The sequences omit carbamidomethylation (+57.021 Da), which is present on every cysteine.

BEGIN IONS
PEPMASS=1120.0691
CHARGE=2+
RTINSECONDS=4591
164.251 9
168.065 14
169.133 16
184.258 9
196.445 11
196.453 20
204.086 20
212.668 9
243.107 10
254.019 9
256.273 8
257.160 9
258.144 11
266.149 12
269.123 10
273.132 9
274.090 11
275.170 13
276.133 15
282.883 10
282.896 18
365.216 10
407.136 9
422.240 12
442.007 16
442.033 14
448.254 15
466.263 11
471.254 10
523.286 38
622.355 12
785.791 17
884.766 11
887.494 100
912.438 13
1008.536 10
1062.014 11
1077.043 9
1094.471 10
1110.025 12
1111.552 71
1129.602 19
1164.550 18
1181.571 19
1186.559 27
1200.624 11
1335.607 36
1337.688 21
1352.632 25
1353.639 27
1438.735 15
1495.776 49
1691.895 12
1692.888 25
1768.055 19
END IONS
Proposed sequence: QTIQCAVTHAAGNPPAVTFQK (confidence 99%)
Mods: only the fixed ones
Theoretical neutral mass: 2238.1215 Da
Mass error: +0.9 ppm
Matched intensity: 54%
Bond coverage: 11 of 20
Protein match: Ig-like domain-containing protein (A0A671USN8)
Residues: 215-235
Peak annotations: 887.494 (y8), 1111.552 (parent-NH3^2+), 523.286 (y4), 1335.607 (b13-NH3), 1353.639 (b13 iso1), 1352.632 (b13), 1337.688 (y13), 1129.602 (y11), 1181.571 (b11), 1164.550 (b11-NH3), 1438.735 (y14), 276.133 (int. FQ), 275.170 (y2), 266.149 (int. PPA), 422.240 (y3), 622.355 (y5), 258.144 (y2-NH3), 1200.624 (y12), 466.263 (int. PPAVT), 269.123 (int. GNP), 365.216 (int. PPAV), 243.107 (int. AGN), 471.254 (b4), 257.160 (y2-H2O)

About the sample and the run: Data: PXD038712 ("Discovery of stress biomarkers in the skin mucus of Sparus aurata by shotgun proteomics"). Derived from Sparus aurata. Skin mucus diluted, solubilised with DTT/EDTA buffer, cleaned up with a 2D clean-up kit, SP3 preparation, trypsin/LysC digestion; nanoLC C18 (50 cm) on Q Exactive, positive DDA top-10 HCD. Proteolysis: trypsin. What were the spectra measured on? Q Exactive.